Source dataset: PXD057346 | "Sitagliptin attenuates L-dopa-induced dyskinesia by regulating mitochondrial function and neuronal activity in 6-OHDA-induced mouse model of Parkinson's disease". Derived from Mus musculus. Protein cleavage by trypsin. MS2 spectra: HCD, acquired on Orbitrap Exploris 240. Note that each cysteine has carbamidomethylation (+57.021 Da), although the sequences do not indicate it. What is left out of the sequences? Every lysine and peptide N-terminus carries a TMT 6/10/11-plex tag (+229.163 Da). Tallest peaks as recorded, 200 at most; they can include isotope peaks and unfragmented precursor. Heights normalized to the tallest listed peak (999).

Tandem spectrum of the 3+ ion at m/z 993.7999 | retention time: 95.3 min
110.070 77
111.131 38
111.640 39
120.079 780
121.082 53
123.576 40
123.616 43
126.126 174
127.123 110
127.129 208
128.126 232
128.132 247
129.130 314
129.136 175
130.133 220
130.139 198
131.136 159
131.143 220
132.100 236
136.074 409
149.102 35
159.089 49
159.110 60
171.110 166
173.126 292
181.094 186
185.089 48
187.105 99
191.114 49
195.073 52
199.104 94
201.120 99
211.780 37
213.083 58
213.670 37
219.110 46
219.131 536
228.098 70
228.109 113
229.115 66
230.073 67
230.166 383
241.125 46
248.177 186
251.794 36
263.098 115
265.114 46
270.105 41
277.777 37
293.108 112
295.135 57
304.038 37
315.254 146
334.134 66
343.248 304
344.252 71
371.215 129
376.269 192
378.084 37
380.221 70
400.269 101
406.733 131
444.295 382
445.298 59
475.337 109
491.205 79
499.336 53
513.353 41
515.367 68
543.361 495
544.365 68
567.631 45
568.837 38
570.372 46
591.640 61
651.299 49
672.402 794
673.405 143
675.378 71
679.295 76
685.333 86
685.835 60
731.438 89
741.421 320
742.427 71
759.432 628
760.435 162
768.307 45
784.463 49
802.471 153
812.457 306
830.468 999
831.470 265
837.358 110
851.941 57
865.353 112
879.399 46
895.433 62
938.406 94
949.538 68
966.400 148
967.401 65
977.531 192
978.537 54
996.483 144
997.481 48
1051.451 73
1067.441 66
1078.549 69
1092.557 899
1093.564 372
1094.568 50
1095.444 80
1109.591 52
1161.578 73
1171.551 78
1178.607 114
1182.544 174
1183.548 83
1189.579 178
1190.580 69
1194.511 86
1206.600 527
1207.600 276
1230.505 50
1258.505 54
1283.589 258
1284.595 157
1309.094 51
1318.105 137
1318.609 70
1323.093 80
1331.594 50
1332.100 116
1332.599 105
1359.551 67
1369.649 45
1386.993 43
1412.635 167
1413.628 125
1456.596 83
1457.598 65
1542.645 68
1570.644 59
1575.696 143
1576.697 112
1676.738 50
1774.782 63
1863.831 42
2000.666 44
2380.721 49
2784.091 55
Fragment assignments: 120.079 = imm F, 121.082 = imm F iso1, 126.126 = tag reporter, 127.123 = tag reporter, 127.129 = tag reporter, 128.126 = tag reporter, 128.132 = tag reporter, 129.130 = tag reporter, 129.136 = tag reporter, 130.133 = tag reporter, 130.139 = tag reporter, 131.136 = tag reporter, 131.143 = tag reporter, 132.100 = y1, 136.074 = imm Y, 159.110 = int(VS-CO), 171.110 = int(PT-CO), 181.094 = int(PT-H2O), 187.105 = int(VS), 191.114 = int(AF-CO), 199.104 = int(PT), 201.120 = y2-H2O, 219.110 = int(AF), 219.131 = y2, 229.115 = int(VE), 230.073 = int(DN), 230.166 = cleaved tag, 263.098 = int(FD), 265.114 = int(TY), 293.108 = int(YE), 315.254 = a1, 334.134 = int(AFD), 343.248 = b1, 344.252 = b1 iso1, 444.295 = b2, 445.298 = b2 iso1, 491.205 = int(PTYE), 515.367 = a3, 543.361 = b3, 544.365 = b3 iso1, 672.402 = b4, 673.405 = b4 iso1, 731.438 = a5, 741.421 = b5-H2O, 742.427 = b5-H2O iso1, 759.432 = b5, 760.435 = b5 iso1, 802.471 = a6, 812.457 = b6-H2O, 830.468 = b6, 831.470 = b6 iso1, 895.433 = y7, 949.538 = a7, 977.531 = b7, 978.537 = b7 iso1, 996.483 = y8, 997.481 = y8 iso1, 1092.557 = b8, 1093.564 = b8 iso1, 1094.568 = b8 iso2, 1178.607 = a9, 1182.544 = y10, 1183.548 = y10 iso1, 1189.579 = b9-NH3, 1190.580 = b9-NH3 iso1, 1206.600 = b9, 1207.600 = b9 iso1, 1283.589 = y11, 1284.595 = y11 iso1, 1323.093 = b21-NH3++, 1331.594 = b21++, 1332.100 = b21++ iso1, 1332.599 = b21++ iso2, 1412.635 = y12, 1413.628 = y12 iso1, 1575.696 = y13, 1576.697 = y13 iso1, 1676.738 = y14
Best candidate: ITVESAFDNPTYETGETREYEVSI
Confidence in the match: secure
Runners-up: none in contention
Chemical formula: C128[13C]4H200N29[15N]O48; Error: -15.3 ppm; Matched intensity: 76%; Source protein: Isoform 2 of Seizure protein 6 (Sez6, Q7TSK2-2); Measured neutral mass: 2978.378 Da